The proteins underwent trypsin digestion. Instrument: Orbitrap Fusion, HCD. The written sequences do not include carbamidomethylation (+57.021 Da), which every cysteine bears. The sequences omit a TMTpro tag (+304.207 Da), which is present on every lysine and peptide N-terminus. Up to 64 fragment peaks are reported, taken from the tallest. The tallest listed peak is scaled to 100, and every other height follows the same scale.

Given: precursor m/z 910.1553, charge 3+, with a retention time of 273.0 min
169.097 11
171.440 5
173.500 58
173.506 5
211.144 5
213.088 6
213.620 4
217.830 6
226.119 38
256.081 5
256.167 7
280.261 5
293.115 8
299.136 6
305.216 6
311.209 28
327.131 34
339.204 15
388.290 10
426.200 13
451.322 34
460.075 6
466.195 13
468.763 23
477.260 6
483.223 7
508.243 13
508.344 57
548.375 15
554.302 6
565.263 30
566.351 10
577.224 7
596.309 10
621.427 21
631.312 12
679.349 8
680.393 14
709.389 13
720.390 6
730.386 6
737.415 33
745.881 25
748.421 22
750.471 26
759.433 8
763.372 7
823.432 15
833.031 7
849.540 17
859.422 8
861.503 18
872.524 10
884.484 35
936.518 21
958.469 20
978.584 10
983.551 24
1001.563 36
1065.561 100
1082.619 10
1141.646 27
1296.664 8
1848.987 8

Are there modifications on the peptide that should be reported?
Modified: yes (oxidation on M2).

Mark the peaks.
{"y1": 451.322, "y2": 566.351, "y3": 680.393, "y4": 737.415, "y5": 884.484, "y6": 983.551, "y7": 1082.619, "b3": 596.309, "b4": 709.389, "b5": 823.432, "b6": 936.518, "b7": 1065.561, "y4-NH3": 720.390, "b5-CH4SO": 759.433, "b6-CH4SO": 872.524, "b7-CH4SO": 1001.563, "internal VGV": 256.167, "internal PDN": 327.131, "internal PDNV": 426.200, "internal PDNVG": 483.223, "cleaved tag": 305.216}

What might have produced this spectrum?
GM[+15.9949]SLNLEPDNVGVVVFGNDK
Match confidence: very strong, 99%

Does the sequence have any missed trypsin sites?
No, none.

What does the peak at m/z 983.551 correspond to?
The signal at m/z 983.551 is annotated y6: the last 6 residues (VFGNDK), charge 1+.

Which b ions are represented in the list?
b3, b4, b5, b6 and b7.

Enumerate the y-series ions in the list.
y1, y2, y3, y4, y5, y6 and y7.